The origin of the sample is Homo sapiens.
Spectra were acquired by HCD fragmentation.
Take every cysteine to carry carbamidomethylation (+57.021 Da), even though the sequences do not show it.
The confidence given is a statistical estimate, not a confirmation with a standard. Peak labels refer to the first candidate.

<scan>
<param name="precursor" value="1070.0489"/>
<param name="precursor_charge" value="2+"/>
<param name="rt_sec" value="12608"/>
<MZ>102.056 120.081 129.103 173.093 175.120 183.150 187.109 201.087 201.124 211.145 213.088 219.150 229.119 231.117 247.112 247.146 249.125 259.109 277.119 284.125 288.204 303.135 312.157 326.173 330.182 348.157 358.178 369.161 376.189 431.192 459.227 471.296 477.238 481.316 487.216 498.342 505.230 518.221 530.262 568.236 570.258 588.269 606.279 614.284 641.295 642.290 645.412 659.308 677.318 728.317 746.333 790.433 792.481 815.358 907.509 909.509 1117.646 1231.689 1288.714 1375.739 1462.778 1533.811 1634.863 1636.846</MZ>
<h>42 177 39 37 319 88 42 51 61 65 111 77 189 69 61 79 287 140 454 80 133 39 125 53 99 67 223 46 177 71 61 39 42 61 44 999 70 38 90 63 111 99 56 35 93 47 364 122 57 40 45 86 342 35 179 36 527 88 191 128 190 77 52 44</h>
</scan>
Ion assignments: 175.120: y1 | 288.204: y2 | 498.342: y4 | 645.412: y5 | 792.481: y6 | 907.509: y7 | 1117.646: y9 | 1231.689: y10 | 1288.714: y11 | 1375.739: y12 | 1462.778: y13 | 1533.811: y14 | 1634.863: y15 | 277.119: b2 | 376.189: b3 | 505.230: b4 | 606.279: b5 | 677.318: b6 | 481.316: y4-NH3 | 259.109: b2-H2O | 358.178: b3-H2O | 487.216: b4-H2O | 588.269: b5-H2O | 659.308: b6-H2O | 746.333: b7-H2O | 102.056: a1 | 249.125: a2 | 477.238: a4 | 173.093: internal-TA | 183.150: internal-PL-CO | 201.124: internal-VE-CO | 211.145: internal-PL | 219.150: internal-FV-CO | 229.119: internal-VE | 247.146: internal-FV | 326.173: internal-PLD | 471.296: internal-FPIL | 120.081: imm F
Likeliest peptide: EFVETASSGNPLDFFPILR
Estimated probability: 99%
Theoretical neutral mass: 2138.0684 Da; Error: +6.9 ppm; Explained intensity: 79%; Backbone bonds with an ion: 15 of 18; From protein: Cytochrome P450 1A2 (CYP1A2, P05177); Location: 225-243; Protein's organism: Homo sapiens